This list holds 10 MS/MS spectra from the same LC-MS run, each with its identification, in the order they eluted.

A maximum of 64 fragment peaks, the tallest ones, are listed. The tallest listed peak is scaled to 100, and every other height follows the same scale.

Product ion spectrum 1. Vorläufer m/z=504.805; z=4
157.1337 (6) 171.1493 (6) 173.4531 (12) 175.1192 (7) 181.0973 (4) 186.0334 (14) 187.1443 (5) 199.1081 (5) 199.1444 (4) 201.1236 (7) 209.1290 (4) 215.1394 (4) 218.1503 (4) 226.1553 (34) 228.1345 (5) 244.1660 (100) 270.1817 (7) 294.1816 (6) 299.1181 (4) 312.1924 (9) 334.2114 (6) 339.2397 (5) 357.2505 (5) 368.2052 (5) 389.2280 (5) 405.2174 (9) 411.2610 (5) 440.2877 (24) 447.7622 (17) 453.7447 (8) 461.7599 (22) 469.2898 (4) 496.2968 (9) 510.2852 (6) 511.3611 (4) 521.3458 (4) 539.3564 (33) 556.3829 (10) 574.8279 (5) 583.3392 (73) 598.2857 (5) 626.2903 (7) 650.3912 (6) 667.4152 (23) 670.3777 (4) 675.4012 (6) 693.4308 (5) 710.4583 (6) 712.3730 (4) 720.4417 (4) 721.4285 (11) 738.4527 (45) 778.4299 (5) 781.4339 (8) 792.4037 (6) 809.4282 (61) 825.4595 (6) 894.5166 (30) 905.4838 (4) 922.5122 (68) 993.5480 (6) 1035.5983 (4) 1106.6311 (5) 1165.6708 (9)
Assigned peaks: 244.1660 [y2 +PK], 357.2505 [y3 +I], 670.3777 [y6 +PSE], 1165.6708 [y10], 583.3392 [y10^2+], 389.2280 [y10^3+], 675.4012 [y12^2+ +AI], 226.1553 [b2 +KP], 440.2877 [b4 +TI], 539.3564 [b5 +V], 270.1817 [b5^2+], 667.4152 [b6 +Q], 334.2114 [b6^2+], 738.4527 [b7 +A], 339.2397 [y3-18], 574.8279 [y10-17^2+], 209.1290 [b2-17], 521.3458 [b5-18], 650.3912 [b6-17], 720.4417 [b7-18], 721.4285 [b7-17], 511.3611 [a5], 710.4583 [a7], 181.0973 [internal-PT-18], 187.1443 [internal-TI-28], 199.1081 [internal-PT], 215.1394 [internal-TI], 228.1345 [internal-VQ], 294.1816 [internal-PTI-18], 312.1924 [internal-PTI], 368.2052 [internal-PNR], 411.2610 [internal-PTIV], 469.2898 [internal-RKPS], 496.2968 [internal-PNRK]
Proposed peptides:
1. KPTIVQAIPNRKPSEIPK [0.99]

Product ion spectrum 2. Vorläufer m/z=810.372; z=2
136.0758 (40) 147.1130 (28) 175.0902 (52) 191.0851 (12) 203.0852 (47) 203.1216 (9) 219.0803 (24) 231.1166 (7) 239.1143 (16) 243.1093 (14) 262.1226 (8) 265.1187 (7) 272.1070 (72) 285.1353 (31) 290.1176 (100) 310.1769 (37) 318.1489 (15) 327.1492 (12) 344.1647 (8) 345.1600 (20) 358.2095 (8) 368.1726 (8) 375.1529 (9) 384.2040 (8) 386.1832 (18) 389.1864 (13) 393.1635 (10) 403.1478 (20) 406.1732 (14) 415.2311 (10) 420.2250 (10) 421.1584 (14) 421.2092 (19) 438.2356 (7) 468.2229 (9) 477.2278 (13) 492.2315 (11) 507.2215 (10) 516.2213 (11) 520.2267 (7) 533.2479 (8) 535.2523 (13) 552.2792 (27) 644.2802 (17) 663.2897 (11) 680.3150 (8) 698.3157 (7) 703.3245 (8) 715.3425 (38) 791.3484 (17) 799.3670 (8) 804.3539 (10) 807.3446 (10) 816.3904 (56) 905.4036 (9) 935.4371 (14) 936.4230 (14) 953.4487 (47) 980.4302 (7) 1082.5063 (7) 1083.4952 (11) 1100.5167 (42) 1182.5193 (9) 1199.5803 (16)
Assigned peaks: 147.1130 [y1 +K], 310.1769 [y2 +Y], 438.2356 [y3 +Q], 552.2792 [y4 +N], 715.3425 [y5 +Y], 816.3904 [y6 +T], 953.4487 [y7 +H], 477.2278 [y7^2+], 1100.5167 [y8 +F], 1199.5803 [y9 +V], 203.0852 [b2 +MA], 290.1176 [b3 +S], 421.1584 [b4 +M], 520.2267 [b5 +V], 804.3539 [b7 +FH], 905.4036 [b8 +T], 1182.5193 [b10 +YN], 420.2250 [y3-18], 421.2092 [y3-17], 535.2523 [y4-17], 698.3157 [y5-17], 799.3670 [y6-17], 935.4371 [y7-18], 936.4230 [y7-17], 468.2229 [y7-18^2+], 1082.5063 [y8-18], 1083.4952 [y8-17], 272.1070 [b3-18], 403.1478 [b4-18], 175.0902 [a2], 262.1226 [a3], 393.1635 [a4], 492.2315 [a5], 191.0851 [internal-SM-28], 203.1216 [internal-MV-28], 219.0803 [internal-SM], 231.1166 [internal-MV], 239.1143 [internal-HT], 243.1093 [internal-NQ], 265.1187 [internal-TY], 285.1353 [internal-FH], 318.1489 [internal-SMV], 368.1726 [internal-FHT-18], 384.2040 [internal-VFH], 386.1832 [internal-FHT], 389.1864 [internal-ASMV], 406.1732 [internal-YNQ], 507.2215 [internal-TYNQ], 516.2213 [internal-HTYN], 136.0758 [imm. Y]
Proposed peptides:
1. MASMVFHTYNQYK [0.99]

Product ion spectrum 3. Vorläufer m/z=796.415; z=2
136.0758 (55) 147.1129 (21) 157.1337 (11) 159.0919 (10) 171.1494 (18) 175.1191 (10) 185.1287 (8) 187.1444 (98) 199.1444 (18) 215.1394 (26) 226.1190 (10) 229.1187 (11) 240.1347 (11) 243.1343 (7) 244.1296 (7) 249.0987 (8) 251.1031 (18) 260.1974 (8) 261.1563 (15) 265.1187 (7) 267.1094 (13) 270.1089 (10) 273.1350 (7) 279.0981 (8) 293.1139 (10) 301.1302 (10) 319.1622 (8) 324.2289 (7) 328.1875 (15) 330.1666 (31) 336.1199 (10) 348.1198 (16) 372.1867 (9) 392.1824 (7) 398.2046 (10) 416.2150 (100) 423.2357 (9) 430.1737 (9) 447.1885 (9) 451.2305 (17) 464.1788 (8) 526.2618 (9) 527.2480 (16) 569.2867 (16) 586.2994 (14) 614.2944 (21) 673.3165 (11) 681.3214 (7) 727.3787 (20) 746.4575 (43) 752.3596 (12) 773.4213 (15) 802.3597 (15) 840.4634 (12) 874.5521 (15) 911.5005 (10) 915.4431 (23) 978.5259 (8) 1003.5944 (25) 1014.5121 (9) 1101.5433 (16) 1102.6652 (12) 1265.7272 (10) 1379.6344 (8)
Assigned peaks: 147.1129 [y1 +K], 261.1563 [y2 +N], 681.3214 [y5 +YEQ], 752.3596 [y6 +A], 978.5259 [y8 +LI], 185.1287 [b2 +AL], 451.2305 [b4 +EH], 614.2944 [b5 +Y], 727.3787 [b6 +L], 840.4634 [b7 +I], 911.5005 [b8 +A], 244.1296 [y2-17], 372.1867 [y3-17], 157.1337 [a2], 423.2357 [a4], 586.2994 [a5], 430.1737 [internal-EHY], 136.0758 [imm. Y]
Proposed peptides:
1. ALEHYLIAYEQNK [0.90]
Probable co-eluting peptide: TIDYSVLEEQPGDK, charge 2, m/z 797.39; its peaks: 215.1394 [b2], 319.1622 [y3], 330.1666 [b3], 416.2150 [y4], 673.3165 [y6], 802.3597 [y7], 915.4431 [y8], 1014.5121 [y9], 1101.5433 [y10], 1379.6344 [y12]

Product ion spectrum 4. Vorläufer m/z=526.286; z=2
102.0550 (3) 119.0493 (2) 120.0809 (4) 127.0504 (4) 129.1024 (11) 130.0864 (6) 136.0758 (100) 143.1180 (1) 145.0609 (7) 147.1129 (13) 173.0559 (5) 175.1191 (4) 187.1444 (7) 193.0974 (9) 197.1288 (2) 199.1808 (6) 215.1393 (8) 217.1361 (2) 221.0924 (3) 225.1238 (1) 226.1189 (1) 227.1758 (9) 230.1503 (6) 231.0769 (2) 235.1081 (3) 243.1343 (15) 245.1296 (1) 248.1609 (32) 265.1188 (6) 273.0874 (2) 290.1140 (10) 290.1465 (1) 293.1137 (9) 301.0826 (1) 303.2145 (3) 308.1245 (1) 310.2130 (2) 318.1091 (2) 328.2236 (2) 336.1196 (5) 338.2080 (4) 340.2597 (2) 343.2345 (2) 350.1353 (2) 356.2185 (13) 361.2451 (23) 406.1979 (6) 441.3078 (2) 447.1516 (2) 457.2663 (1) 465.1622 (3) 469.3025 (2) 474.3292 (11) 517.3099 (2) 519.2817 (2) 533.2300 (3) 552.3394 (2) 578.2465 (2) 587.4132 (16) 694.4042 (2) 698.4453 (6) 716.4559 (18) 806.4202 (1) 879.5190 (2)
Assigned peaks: 147.1129 [y1 +K], 248.1609 [y2 +T], 361.2451 [y3 +I], 474.3292 [y4 +I], 587.4132 [y5 +L], 716.4559 [y6 +E], 879.5190 [y7 +Y], 173.0559 [b2 +DG], 336.1196 [b3 +Y], 465.1622 [b4 +E], 578.2465 [b5 +L], 129.1024 [y1-18], 130.0864 [y1-17], 230.1503 [y2-18], 343.2345 [y3-18], 698.4453 [y6-18], 318.1091 [b3-18], 447.1516 [b4-18], 145.0609 [a2], 308.1245 [a3], 187.1444 [internal-IT-28], 193.0974 [internal-GY-28], 197.1288 [internal-IT-18], 199.1808 [internal-LI-28], 215.1393 [internal-IT], 221.0924 [internal-GY], 225.1238 [internal-EL-18], 227.1758 [internal-LI], 243.1343 [internal-EL], 265.1188 [internal-YE-28], 293.1137 [internal-YE], 310.2130 [internal-IIT-18], 328.2236 [internal-IIT], 338.2080 [internal-ELI-18], 340.2597 [internal-LII], 350.1353 [internal-GYE], 356.2185 [internal-ELI], 406.1979 [internal-YEL], 441.3078 [internal-LIIT], 469.3025 [internal-ELII], 519.2817 [internal-YELI], 102.0550 [imm. E], 136.0758 [imm. Y]
Proposed peptides:
1. DGYELIITK [0.99]

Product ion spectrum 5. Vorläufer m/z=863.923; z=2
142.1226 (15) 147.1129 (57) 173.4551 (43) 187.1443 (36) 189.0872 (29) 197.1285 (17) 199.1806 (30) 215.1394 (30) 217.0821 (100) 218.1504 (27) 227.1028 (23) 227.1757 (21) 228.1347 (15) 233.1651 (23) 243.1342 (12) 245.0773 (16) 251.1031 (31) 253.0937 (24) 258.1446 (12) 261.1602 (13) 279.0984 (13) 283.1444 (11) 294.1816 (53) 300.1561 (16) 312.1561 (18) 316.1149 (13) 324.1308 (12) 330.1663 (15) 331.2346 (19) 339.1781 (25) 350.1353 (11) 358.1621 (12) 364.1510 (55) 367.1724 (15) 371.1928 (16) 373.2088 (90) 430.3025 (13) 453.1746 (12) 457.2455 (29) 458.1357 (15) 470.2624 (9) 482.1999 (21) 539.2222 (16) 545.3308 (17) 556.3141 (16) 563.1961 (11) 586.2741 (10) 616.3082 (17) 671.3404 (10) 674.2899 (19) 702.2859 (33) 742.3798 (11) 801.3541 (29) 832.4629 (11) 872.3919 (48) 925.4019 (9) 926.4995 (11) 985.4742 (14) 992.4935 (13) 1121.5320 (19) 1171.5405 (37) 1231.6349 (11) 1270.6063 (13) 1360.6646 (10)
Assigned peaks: 147.1129 [y1 +K], 294.1816 [y2 +F], 457.2455 [y3 +Y], 556.3141 [y4 +V], 671.3404 [y5 +D], 742.3798 [y6 +A], 926.4995 [y8 +AL], 367.1724 [b4], 482.1999 [b5 +D], 539.2222 [b6 +G], 702.2859 [b7 +Y], 801.3541 [b8 +V], 872.3919 [b9 +A], 985.4742 [b10 +L], 1171.5405 [b12 +AD], 586.2741 [b12^2+], 1270.6063 [b13 +V], 339.1781 [a4], 674.2899 [a7], 300.1561 [internal-LAD], 324.1308 [internal-AHD], 371.1928 [internal-ALAD]
Proposed peptides:
1. TGAHDGYVALADVYFK [0.99]

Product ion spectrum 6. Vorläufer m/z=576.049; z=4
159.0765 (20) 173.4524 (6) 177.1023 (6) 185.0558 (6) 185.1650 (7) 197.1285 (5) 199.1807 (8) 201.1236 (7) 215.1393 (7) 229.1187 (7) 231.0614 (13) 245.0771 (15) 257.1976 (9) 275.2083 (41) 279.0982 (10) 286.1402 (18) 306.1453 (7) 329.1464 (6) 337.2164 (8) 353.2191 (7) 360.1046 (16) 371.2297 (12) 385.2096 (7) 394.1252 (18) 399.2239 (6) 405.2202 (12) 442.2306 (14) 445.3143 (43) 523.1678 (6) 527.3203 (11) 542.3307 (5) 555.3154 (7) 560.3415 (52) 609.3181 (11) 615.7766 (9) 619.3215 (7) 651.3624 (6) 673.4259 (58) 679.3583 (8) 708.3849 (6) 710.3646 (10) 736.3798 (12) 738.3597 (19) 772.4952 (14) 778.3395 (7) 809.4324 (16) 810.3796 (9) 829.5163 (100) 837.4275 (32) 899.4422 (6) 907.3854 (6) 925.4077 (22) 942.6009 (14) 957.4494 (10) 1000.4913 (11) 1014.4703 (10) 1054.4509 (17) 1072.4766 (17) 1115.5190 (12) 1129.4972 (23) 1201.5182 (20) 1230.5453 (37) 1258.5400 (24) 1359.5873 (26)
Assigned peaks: 275.2083 [y2 +KK], 445.3143 [y4 +GI], 560.3415 [y5 +D], 673.4259 [y6 +I], 337.2164 [y6^2+], 772.4952 [y7 +V], 829.5163 [y8 +G], 942.6009 [y9 +I], 159.0765 [b2 +TG], 306.1453 [b3 +F], 609.3181 [b5 +FR], 738.3597 [b6 +E], 837.4275 [b7 +V], 1000.4913 [b8 +Y], 1115.5190 [b9 +D], 1230.5453 [b10 +D], 615.7766 [b10^2+], 1359.5873 [b11 +E], 957.4494 [b17^2+], 257.1976 [y2-18], 542.3307 [y5-18], 527.3203 [y10-18^2+], 710.3646 [a6], 809.4324 [a7], 201.1236 [internal-EV-28], 229.1187 [internal-EV], 231.0614 [internal-DD], 245.0771 [internal-DE], 279.0982 [internal-YD], 286.1402 [internal-IDG], 360.1046 [internal-DDE], 385.2096 [internal-GVID], 394.1252 [internal-YDD], 399.2239 [internal-EIGV], 523.1678 [internal-YDDE]
Proposed peptides:
1. TGFFREVYDDEIGVIDGIKK [0.99]

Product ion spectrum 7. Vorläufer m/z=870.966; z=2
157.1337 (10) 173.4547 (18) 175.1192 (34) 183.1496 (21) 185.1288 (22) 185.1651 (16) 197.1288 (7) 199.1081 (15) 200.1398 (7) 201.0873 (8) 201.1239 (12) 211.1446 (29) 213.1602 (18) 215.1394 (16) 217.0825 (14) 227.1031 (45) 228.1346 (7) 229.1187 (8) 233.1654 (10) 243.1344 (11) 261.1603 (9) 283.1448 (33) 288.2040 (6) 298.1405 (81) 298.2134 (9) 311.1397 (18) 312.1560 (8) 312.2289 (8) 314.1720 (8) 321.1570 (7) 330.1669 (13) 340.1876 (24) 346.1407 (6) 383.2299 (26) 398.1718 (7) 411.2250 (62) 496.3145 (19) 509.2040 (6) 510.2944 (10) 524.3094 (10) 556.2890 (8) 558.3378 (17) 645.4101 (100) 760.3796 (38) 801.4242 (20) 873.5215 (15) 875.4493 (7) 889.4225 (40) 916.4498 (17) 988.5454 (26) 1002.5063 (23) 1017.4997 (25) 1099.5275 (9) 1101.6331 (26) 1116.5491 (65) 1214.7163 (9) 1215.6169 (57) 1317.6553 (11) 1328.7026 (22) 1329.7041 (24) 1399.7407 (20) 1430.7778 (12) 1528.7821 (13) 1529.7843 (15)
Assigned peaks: 175.1192 [y1 +R], 288.2040 [y2 +I], 645.4101 [y5 +PIF], 873.5215 [y7 +ID], 988.5454 [y8 +D], 1101.6331 [y9 +I], 1214.7163 [y10 +I], 311.1397 [b2 +YF], 398.1718 [b3 +S], 509.2040 [b4-18], 283.1448 [a2], 312.1560 [internal-SEI-18], 330.1669 [internal-SEI]
Proposed peptides:
1. YFSEIIDIDPIFIR [0.99]
Probable co-eluting peptide: LPEALVNIEGFAFYR, charge 2, m/z 869.96; its peaks: 211.1446 [b2], 340.1876 [b3], 411.2250 [b4], 524.3094 [b5], 556.2890 [y4], 760.3796 [y6], 889.4225 [y7], 1002.5063 [y8], 1116.5491 [y9], 1215.6169 [y10], 1328.7026 [y11], 1399.7407 [y12], 1528.7821 [y13]

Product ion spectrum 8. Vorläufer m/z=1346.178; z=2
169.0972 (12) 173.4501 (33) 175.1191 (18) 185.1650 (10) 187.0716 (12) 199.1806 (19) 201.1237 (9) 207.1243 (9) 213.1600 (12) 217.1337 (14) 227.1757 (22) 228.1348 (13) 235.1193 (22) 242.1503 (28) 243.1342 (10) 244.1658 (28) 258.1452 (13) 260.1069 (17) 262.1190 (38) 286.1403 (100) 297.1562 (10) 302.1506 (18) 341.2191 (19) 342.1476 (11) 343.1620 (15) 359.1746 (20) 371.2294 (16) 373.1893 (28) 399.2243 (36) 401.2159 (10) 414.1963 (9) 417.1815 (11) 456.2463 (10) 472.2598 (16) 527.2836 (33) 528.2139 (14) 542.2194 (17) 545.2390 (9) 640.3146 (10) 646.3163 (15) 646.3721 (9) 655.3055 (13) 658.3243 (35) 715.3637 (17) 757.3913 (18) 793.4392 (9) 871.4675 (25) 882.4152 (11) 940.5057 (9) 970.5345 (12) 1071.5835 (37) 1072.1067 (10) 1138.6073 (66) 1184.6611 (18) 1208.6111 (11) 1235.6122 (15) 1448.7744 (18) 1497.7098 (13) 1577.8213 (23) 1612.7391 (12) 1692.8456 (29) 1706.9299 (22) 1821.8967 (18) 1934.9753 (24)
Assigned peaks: 244.1658 [y2 +PK], 715.3637 [y7], 871.4675 [y8 +R], 970.5345 [y9 +V], 1071.5835 [y10 +T], 1184.6611 [y11 +L], 1448.7744 [y13 +TY], 1577.8213 [y14 +E], 1692.8456 [y15 +D], 1821.8967 [y16 +E], 1934.9753 [y17 +L], 187.0716 [b2 +AD], 286.1403 [b3 +V], 399.2243 [b4 +I], 527.2836 [b5 +Q], 658.3243 [b6 +M], 757.3913 [b7 +V], 456.2463 [y4-18], 640.3146 [b6-18], 258.1452 [a3], 371.2294 [a4], 185.1650 [internal-VI-28], 201.1237 [internal-TV], 213.1600 [internal-VI], 242.1503 [internal-IQ], 243.1342 [internal-LE], 260.1069 [internal-QM], 341.2191 [internal-VIQ], 343.1620 [internal-PSGT], 359.1746 [internal-QMV], 373.1893 [internal-IQM], 472.2598 [internal-VIQM]
Proposed peptides:
1. ADVIQMVLEDETYLTVRPSGTEPK [0.99]

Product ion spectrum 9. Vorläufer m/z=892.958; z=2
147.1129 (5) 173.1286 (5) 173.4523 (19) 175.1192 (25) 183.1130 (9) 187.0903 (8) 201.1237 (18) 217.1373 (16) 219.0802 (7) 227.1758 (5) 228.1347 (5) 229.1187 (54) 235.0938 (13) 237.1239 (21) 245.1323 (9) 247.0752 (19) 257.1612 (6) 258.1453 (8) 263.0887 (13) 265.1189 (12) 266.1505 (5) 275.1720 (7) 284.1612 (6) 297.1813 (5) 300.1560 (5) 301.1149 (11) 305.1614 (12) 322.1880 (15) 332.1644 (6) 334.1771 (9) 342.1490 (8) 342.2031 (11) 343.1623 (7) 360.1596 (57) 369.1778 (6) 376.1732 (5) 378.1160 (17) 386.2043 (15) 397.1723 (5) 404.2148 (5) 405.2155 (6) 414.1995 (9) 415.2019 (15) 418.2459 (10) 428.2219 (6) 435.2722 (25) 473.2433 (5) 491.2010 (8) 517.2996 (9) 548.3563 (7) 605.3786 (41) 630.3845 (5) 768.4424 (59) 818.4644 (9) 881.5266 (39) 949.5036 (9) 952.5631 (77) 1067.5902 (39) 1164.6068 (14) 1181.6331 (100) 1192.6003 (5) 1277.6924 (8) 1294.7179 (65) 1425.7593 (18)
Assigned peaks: 175.1192 [y1 +R], 322.1880 [y2 +F], 435.2722 [y3 +L], 548.3563 [y4 +I], 605.3786 [y5 +G], 768.4424 [y6 +Y], 881.5266 [y7 +L], 952.5631 [y8 +A], 1067.5902 [y9 +D], 1181.6331 [y10 +N], 1294.7179 [y11 +L], 1425.7593 [y12 +M], 229.1187 [b2 +LD], 360.1596 [b3 +M], 491.2010 [b4 +M], 305.1614 [y2-17], 418.2459 [y3-17], 1164.6068 [y10-17], 1277.6924 [y11-17], 342.1490 [b3-18], 201.1237 [a2], 332.1644 [a3], 217.1373 [internal-ML-28], 219.0802 [internal-DM-28], 227.1758 [internal-IL], 228.1347 [internal-LN], 235.0938 [internal-MM-28], 245.1323 [internal-ML], 247.0752 [internal-DM], 263.0887 [internal-MM], 300.1560 [internal-DAL], 301.1149 [internal-NDA], 334.1771 [internal-LYG], 343.1623 [internal-LND], 376.1732 [internal-MML], 378.1160 [internal-DMM], 405.2155 [internal-ALYG], 414.1995 [internal-LNDA]
Proposed peptides:
1. LDMMLNDALYGILFR [0.99]

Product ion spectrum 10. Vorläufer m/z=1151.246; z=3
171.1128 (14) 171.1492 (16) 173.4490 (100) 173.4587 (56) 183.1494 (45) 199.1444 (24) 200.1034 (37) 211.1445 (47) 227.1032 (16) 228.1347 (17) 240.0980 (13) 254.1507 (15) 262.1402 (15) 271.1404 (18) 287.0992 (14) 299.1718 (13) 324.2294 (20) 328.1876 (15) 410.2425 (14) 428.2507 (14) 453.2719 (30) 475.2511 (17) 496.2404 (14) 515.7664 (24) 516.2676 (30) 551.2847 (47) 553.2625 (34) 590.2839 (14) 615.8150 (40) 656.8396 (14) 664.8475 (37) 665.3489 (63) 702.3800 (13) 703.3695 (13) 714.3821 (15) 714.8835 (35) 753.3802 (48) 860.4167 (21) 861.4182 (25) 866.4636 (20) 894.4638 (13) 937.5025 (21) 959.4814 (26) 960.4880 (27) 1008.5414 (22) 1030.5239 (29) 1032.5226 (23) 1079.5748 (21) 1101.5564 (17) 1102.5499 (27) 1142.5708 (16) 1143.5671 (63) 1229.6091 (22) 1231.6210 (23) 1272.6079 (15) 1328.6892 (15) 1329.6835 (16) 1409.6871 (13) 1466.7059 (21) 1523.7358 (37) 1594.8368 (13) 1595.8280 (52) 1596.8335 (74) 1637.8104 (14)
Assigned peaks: 262.1402 [y2 +DK], 496.2404 [y4 +YA], 553.2625 [y5 +G], 753.3802 [y7 +SL], 866.4636 [y8 +I], 937.5025 [y9 +A], 1008.5414 [y10 +A], 1079.5748 [y11 +A], 1409.6871 [y15], 1466.7059 [y16 +G], 1523.7358 [y17 +G], 428.2507 [b5], 254.1507 [b3-18], 410.2425 [b5-18]
Proposed peptides:
1. GTIGVC[Carbamidomethyl]ESIANLTDAVTIIGGGDSAAAAISLGYADK [0.90]

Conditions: The sample originates from Fusobacterium nucleatum subsp. nucleatum ATCC 23726. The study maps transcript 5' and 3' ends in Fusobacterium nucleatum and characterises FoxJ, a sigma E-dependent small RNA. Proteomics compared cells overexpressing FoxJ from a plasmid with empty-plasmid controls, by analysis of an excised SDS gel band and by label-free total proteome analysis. Conditions of this sample: strain: ATCC 23726; material: cells; genome: NZ_CP028109.1. Proteins were subjected to digestion with trypsin. MS instrument: Orbitrap Fusion | fragmentation: HCD.